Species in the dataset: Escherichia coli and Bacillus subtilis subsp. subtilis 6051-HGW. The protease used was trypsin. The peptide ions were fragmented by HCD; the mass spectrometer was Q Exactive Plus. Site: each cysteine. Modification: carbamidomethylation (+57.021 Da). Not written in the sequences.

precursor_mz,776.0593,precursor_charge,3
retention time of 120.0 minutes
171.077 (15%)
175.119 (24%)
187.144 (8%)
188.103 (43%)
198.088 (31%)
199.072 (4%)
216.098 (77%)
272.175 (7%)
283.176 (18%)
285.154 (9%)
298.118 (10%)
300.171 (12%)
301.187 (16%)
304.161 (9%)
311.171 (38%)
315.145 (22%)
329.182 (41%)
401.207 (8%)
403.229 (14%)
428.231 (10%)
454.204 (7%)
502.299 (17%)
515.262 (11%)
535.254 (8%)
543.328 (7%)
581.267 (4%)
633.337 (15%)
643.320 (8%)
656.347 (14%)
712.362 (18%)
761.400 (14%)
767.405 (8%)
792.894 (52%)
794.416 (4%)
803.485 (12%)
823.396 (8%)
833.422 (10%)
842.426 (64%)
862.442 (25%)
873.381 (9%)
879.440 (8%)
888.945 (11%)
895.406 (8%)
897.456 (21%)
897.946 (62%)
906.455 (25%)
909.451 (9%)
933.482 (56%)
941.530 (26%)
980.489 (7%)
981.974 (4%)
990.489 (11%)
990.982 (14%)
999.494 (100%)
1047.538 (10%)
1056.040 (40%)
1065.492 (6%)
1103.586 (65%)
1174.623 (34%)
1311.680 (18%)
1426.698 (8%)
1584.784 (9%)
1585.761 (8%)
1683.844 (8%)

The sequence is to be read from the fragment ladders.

At charge 3+, a precursor m/z of 776.0593 gives a neutral mass of 2325.156 Da.

y series read C-terminus first; origin at water plus a proton (19.018):
y1 175.119: +156.101 = R
y2 304.161: +129.042 = E
y3 403.229: +99.068 = V
y4 502.299: +99.070 = V
y5 633.337: +131.038 = M
y6 761.400: +128.063 = Q
y7 862.442: +101.042 = T
y8 933.482: +71.040 = A
y10 1103.586: +170.104 = a mass that would fit A + V, or G + L/I
y11 1174.623: +71.037 = A
y12 1311.680: +137.057 = H
y13 1426.698: +115.018 = D
y15 1584.784: +158.086 = a mass that would fit A + S, or G + T
y16 1683.844: +99.060 = V
From the last y ion up to MH+: 642.32 = a gap that this step does not resolve

The b series is read from the N-terminus and starts from a proton (1.007):
b2 216.098: +215.091 = a mass that would fit N + T, or Q + S
b3 329.182: +113.084 = L/I
b4 515.262: +186.080 = W
b5 643.320: +128.058 = Q

Result: [215.091 Da]LWQV[158.086 Da]DHA[170.104 Da]ATQMVVER, incomplete where a mass is shown. L is written for L/I.

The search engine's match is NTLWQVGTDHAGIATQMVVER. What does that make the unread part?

NT accounts for the 215.091 gap (calc. 215.091).
GT accounts for the 158.086 gap (calc. 158.069).
GI accounts for the 170.104 gap (calc. 170.106).
Peptide mass: 2325.154 Da (calculated).

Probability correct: 0.99
Matched peaks: y18^2 = 999.494; b2 = 216.098; y10 = 1103.586; y16^2 = 842.426; y17-NH3^2 = 897.946; y8 = 933.482; y15^2 = 792.894; a2 = 188.103; b3 = 329.182; y19^2 = 1056.040; b3-H2O = 311.171; y11 = 1174.623; b2-H2O = 198.088; y7 = 862.442; y17^2 = 906.455; y1 = 175.119; int(WQ) = 315.145; y17-H2O^2 = 897.456; y12 = 1311.680; y4 = 502.299; a3 = 301.187; y5 = 633.337; y12^2 = 656.347; y18-NH3^2 = 990.982; y3 = 403.229; y6 = 761.400; int(LW) = 300.171; y18-H2O^2 = 990.489; b4 = 515.262; int(LWQ) = 428.231; y16-H2O^2 = 833.422; y15 = 1584.784; y2 = 304.161; int(QVG) = 285.154; y16 = 1683.844; b5 = 643.320; y13 = 1426.698; int(LW-CO) = 272.175; b2-NH3 = 199.072